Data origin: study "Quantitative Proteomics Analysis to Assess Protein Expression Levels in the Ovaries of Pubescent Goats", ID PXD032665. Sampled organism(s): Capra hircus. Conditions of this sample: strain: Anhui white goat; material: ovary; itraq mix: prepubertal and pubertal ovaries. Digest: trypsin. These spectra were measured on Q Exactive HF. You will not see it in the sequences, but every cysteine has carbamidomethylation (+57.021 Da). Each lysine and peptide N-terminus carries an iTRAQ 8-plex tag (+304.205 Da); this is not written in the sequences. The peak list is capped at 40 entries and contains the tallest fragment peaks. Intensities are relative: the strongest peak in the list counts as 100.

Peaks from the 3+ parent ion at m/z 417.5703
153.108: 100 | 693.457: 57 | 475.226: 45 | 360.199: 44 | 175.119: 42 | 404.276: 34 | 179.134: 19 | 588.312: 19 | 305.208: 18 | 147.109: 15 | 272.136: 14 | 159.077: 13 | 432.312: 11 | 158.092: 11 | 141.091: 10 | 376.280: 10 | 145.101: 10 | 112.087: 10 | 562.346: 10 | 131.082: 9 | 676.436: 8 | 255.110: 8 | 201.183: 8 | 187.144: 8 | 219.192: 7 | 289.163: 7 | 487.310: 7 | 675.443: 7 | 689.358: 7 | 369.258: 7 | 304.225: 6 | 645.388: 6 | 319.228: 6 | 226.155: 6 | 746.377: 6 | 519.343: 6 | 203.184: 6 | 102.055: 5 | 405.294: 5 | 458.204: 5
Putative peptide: VTGTLDANR - secure
Elemental formula: C45[13C]7H91N16[15N]O18
Precursor mass error: -3.4 ppm
Explained intensity: 47%
Bonds covered: 8 of 8
Measured neutral mass: 1249.689 Da
Order not fixed by the main ion series: none
Labelled peaks: y(1) = 175.119 | y(2) = 289.163 | y(3) = 360.199 | y(4) = 475.226 | y(5) = 588.312 | y(6) = 689.358 | y(7) = 746.377 | b(1) = 404.276 | b(3) = 562.346 | y(1)-NH3 = 158.092 | y(2)-NH3 = 272.136 | y(4)-NH3 = 458.204 | b(2)-H2O = 487.310 | b(4)-H2O = 645.388 | a(1) = 376.280 | TG-CO internal = 131.082 | TG internal = 159.077 | immonium R-NH3 = 112.087